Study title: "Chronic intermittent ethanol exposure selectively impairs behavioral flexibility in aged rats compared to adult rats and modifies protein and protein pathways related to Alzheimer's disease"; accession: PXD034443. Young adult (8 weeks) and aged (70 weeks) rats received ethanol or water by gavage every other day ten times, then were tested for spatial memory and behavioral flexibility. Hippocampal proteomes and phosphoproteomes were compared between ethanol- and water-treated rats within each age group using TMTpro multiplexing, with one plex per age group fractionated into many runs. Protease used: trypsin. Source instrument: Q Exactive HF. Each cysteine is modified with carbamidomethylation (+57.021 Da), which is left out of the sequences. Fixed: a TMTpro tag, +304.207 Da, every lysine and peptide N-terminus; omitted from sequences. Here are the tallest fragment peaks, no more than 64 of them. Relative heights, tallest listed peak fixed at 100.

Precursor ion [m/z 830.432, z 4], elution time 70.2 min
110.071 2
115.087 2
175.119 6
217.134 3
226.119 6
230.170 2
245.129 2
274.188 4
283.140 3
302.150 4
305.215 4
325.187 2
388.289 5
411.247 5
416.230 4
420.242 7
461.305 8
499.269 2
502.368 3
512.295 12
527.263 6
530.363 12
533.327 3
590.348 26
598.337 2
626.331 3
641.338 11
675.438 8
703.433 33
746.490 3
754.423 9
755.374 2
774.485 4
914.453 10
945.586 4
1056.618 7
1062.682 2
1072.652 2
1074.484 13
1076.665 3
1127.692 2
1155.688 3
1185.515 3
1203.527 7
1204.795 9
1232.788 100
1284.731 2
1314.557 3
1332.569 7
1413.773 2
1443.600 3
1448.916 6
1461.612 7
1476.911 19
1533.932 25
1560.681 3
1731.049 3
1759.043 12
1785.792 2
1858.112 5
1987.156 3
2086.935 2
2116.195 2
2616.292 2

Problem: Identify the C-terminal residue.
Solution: Arginine [R].

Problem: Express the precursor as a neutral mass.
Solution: Mass (neutral) 3317.699 Da, computed as (m/z − 1.00728) × 4.

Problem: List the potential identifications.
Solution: DLGIPKPFGPQVEEECCLETHVR [near certain, 99%]

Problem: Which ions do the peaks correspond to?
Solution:
  110.071 imm. H
  175.119 y1
  217.134 internal PF-CO
  226.119 internal PQ
  245.129 internal PF
  274.188 y2
  283.140 internal GPQ
  302.150 internal PFG
  305.215 cleaved tag
  325.187 internal PQV
  411.247 y3
  420.242 b1
  502.368 internal PK-CO
  512.295 y4
  527.263 internal PFGPQ
  530.363 internal PK
  533.327 b2
  590.348 b3
  626.331 internal PFGPQV
  641.338 y5
  675.438 a4
  703.433 b4
  754.423 y6
  774.485 internal PKPF
  914.453 y7
  1074.484 y8
  1185.515 y9-H2O
  1203.527 y9
  1204.795 a6
  1232.788 b6
  1314.557 y10-H2O
  1332.569 y10
  1443.600 y11-H2O
  1448.916 a8
  1461.612 y11
  1476.911 b8
  1533.932 b9
  1560.681 y12
  1731.049 a11
  1759.043 b11
  1785.792 y14
  1858.112 b12
  1987.156 b13
  2086.935 y17
  2116.195 b14
  2616.292 y19

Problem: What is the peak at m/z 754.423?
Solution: The ion y6 gives the peak at m/z 754.423; it corresponds to the last 6 residues (LETHVR), charge 1+.

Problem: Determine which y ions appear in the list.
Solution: y1, y2, y3, y4, y5, y6, y7, y8, y9, y10, y11, y12, y14, y17 and y19.

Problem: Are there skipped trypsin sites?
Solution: None were missed.

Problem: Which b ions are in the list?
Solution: b1, b2, b3, b4, b6, b8, b9, b11, b12, b13 and b14.